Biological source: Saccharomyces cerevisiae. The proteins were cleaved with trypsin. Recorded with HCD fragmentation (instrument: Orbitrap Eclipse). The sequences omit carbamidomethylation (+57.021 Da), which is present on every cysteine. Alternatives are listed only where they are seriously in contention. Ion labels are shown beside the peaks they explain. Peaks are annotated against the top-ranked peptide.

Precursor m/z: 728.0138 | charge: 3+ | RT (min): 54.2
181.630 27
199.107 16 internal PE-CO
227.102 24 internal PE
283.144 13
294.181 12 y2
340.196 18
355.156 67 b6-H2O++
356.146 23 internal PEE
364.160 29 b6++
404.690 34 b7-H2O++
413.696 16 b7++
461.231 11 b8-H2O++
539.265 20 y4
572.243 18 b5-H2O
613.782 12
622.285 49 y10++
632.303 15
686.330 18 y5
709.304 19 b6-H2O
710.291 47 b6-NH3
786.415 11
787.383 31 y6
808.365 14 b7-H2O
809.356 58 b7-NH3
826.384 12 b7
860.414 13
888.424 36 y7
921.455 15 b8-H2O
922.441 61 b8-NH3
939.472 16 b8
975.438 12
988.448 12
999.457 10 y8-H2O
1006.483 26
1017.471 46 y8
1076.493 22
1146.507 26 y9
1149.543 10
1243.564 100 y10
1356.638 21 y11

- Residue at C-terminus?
  Lysine (K).

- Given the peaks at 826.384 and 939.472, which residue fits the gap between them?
  The gap amounts to 113.088; the matching residue is leucine or isoleucine (L/I) at residue mass 113.084.

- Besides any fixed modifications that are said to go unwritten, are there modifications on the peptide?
  None.

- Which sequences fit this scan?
  1. QENFAHVLPEETTFNMFK (prob. 99%)

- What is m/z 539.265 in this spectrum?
  Peak at m/z 539.265, assigned y4: the last 4 residues (NMFK), charge 1+.